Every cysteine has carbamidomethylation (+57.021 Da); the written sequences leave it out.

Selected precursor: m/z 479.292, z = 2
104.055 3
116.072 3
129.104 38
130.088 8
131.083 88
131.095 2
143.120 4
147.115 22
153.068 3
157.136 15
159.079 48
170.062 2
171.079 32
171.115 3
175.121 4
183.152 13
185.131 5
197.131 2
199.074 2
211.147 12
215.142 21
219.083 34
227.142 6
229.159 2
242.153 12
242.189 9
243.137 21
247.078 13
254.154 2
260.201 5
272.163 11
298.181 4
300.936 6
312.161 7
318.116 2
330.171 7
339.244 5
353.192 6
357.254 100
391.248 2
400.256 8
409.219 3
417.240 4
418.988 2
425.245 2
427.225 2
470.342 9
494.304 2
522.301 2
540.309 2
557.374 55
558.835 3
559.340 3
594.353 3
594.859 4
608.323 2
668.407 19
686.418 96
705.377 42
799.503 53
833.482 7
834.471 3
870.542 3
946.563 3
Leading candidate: SAIESLPIK
Confidence in the match: 0.99
Alternatives: none found
PTMs: none; Monoisotopic mass: 956.5542 Da; Bond coverage: 8 of 8; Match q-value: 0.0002; Organism: Brochothrix thermosphacta; Measured neutral mass: 956.569 Da; Residues the ladder does not order: none
Peak assignments: 147.115 = y1+, 260.201 = y2+, 357.254 = y3+, 470.342 = y4+, 557.374 = y5+, 686.418 = y6+, 799.503 = y7+, 400.256 = y7++, 870.542 = y8+, 159.079 = b2+, 272.163 = b3+, 129.104 = y1-H2O+, 130.088 = y1-NH3+, 242.189 = y2-H2O+, 339.244 = y3-H2O+, 668.407 = y6-H2O+, 391.248 = y7-H2O++, 254.154 = b3-H2O+, 131.083 = a2+, 157.136 = AI-CO internal, 183.152 = LP-CO internal, 185.131 = AI internal, 211.147 = LP internal, 215.142 = IE-CO internal, 243.137 = IE internal, 298.181 = SLP internal, 312.161 = IES-H2O internal, 330.171 = IES internal, 427.225 = ESLP internal

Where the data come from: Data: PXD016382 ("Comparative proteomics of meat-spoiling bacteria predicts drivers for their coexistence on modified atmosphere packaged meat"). Experimental condition: material: bacterial cells; medium: meat simulation medium; time: exponential growth phase. The digestion used trypsin. Setup: Q Exactive HF-X, HCD.